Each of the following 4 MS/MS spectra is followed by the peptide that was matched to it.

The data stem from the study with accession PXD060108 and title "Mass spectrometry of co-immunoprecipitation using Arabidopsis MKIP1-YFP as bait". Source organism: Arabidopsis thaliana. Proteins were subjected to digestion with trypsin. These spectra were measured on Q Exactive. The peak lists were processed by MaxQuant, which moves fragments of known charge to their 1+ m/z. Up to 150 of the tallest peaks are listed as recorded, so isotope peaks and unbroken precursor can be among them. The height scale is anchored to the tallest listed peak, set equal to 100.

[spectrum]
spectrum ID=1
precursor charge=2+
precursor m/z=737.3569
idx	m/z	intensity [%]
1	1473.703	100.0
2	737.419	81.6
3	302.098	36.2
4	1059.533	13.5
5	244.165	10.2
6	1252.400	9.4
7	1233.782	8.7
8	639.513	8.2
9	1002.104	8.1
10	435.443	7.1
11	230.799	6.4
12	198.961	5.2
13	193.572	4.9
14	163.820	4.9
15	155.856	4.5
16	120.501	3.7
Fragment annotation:
244.165 y2
1059.533 y9
302.098 b3
1473.703 parent
Possible sequences: {"DGEIEDQLDSKPK": "fairly confident, 90%"}
Mods: none; Share of listed intensity explained: 51%; Order not fixed by the main ion series: D1-E3, E5-K11, P12-K13

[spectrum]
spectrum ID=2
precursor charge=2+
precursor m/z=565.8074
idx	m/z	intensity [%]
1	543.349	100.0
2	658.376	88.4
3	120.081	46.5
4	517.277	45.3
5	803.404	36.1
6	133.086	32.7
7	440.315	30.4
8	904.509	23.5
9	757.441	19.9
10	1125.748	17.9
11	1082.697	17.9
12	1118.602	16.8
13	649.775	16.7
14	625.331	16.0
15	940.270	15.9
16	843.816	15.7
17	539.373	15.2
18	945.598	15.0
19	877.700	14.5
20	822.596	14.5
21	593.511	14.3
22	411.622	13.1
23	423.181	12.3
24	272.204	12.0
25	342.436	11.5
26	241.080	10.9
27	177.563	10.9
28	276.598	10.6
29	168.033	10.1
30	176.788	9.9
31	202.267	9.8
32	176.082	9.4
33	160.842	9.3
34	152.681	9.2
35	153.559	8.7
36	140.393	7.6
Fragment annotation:
543.349 y5
658.376 y6
757.441 y7
904.509 y8
120.081 immonium F
Possible sequences: {"EPFVDPVVTK": "fairly confident, 90%"}
Mods: none; Share of listed intensity explained: 36%; Order not fixed by the main ion series: E1-P2, P6-K10

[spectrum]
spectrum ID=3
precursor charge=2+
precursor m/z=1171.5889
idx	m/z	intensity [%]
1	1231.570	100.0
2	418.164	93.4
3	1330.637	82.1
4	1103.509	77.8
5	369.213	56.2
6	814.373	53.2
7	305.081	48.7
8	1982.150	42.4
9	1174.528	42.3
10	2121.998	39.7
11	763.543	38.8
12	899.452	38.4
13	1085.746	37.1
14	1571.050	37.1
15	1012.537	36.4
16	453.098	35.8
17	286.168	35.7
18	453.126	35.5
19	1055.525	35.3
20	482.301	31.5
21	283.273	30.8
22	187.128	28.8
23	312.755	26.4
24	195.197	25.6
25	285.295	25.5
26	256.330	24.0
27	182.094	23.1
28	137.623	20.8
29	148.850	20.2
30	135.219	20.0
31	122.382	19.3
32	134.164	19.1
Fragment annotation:
814.373 y7
1103.509 y10
1231.570 y12
1330.637 y13
305.081 b2
418.164 b3
899.452 b8
1012.537 b9
369.213 int PSLA
Possible sequences: {"[Acetyl]-M[Oxidation]DLPSLALIVGAAAFSPNPDER": "fairly confident, 90%"}
Mods: acetylation on the N-terminus and oxidation on M1; Share of listed intensity explained: 46%; Order not fixed by the main ion series: M1-D2, P4-L8, G11-A12, A13-F15, S16-R22

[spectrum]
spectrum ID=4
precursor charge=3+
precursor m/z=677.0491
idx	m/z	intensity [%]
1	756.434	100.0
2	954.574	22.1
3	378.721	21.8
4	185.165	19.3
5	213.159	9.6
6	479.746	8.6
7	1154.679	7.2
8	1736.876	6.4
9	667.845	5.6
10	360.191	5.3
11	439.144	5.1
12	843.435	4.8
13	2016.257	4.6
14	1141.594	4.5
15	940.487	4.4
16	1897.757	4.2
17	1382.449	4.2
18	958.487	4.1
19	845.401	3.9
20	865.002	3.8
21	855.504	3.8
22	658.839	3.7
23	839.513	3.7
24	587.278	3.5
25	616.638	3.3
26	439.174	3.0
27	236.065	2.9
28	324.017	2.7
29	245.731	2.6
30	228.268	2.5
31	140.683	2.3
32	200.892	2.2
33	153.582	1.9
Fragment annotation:
756.434 y7
378.721 y7^2
855.504 y8
954.574 y9
1154.679 y11
213.159 b2
958.487 b9-18
185.165 a2
360.191 int PYV
Possible sequences: {"VITSDPYVTVVVPQATLAR": "fairly confident, 90%"}
Mods: none; Share of listed intensity explained: 67%; Order not fixed by the main ion series: V1-I2, T3-V8, T9-V10, P13-R19